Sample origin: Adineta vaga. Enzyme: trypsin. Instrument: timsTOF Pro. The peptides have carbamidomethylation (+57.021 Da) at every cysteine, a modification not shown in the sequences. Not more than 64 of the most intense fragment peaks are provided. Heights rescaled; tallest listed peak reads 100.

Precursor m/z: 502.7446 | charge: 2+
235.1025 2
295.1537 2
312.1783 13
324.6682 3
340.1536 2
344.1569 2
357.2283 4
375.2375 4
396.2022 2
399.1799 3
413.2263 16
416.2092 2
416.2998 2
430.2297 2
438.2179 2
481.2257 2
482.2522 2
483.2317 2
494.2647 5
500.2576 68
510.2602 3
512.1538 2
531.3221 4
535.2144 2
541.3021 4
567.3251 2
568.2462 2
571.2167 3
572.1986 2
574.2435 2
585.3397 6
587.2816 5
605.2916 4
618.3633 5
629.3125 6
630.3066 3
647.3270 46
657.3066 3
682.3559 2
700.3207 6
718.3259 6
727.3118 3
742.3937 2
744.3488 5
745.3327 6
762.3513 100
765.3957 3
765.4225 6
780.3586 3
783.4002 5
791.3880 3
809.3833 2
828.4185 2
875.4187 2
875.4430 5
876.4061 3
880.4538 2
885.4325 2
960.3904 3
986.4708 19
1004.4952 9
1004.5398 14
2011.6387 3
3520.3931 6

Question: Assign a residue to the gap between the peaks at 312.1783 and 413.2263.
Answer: A residue mass of 101.0477, that of threonine (T), matches the observed gap of 101.0480.

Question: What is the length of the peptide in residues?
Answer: Length: 8 residues.

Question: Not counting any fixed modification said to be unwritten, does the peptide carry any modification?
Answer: No reportable modification.

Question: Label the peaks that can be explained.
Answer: 295.1537 y2-17, 312.1783 y2, 340.1536 b3-18, 396.2022 y3-17, 413.2263 y3, 438.2179 y7^2, 482.2522 y4-18, 483.2317 y4-17, 500.2576 y4, 629.3125 y5-18, 630.3066 y5-17, 647.3270 y5, 744.3488 y6-18, 745.3327 y6-17, 762.3513 y6, 875.4430 y7

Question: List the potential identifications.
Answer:
* ELDFSTHR, probability 0.99

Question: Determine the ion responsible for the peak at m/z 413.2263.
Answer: At m/z 413.2263: y3, corresponding to the last 3 residues (THR), charge 1+.

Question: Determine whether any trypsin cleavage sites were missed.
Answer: None present.